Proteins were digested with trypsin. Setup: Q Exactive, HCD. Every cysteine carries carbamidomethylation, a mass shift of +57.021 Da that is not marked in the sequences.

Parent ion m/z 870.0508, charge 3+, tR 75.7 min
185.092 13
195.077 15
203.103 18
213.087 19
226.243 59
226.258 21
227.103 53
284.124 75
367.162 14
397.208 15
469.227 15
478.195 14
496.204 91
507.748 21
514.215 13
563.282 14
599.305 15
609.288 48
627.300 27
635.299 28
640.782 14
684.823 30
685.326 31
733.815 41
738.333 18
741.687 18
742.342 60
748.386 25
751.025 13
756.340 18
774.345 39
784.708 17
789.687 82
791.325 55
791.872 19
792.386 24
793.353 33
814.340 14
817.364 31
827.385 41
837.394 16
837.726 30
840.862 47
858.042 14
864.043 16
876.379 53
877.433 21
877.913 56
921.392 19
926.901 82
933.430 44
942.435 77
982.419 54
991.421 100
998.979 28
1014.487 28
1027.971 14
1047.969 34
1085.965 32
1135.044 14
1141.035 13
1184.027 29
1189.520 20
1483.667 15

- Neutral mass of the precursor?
  M = (m/z − 1.00728) × 3 = 2607.131 Da.

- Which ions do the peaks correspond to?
  203.10: a2+, 213.09: b2-H2O+, 227.10: internal PE, 284.12: internal GPE, 367.16: b4-H2O+, 397.21: internal GPEI, 469.23: internal PEIE, 496.20: b5-H2O+, 507.75: y8++, 514.22: b5+, 599.31: a6+, 609.29: b6-H2O+, 627.30: b6+, 635.30: y5+, 640.78: y10++, 684.82: y12-H3PO4++, 685.33: y12-H3PO4++ isotope, 733.82: y12++, 738.33: b7-H2O+, 742.34: y13-H3PO4++, 748.39: y6+, 756.34: b7+, 774.35: y20+++, 791.33: y13++, 791.87: y14-H3PO4++, 793.35: y21+++, 817.36: b16-H3PO4++, 827.39: y15-H3PO4++, 837.39: prec-H3PO4+++, 837.73: prec-H3PO4+++ isotope, 840.86: y14++, 864.04: prec-H2O+++, 876.38: y15++, 877.43: y7+, 877.91: y16-H3PO4++, 926.90: y16++, 942.44: y17-H3PO4++, 982.42: y17-H2O++, 991.42: y17++, 998.98: y18-H3PO4++, 1014.49: y8+, 1047.97: y18++, 1189.52: y21++, 1483.67: y13-H3PO4+

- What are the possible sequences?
  ETGPEIETAVDGES[+79.9663]VHEIETTER - 99%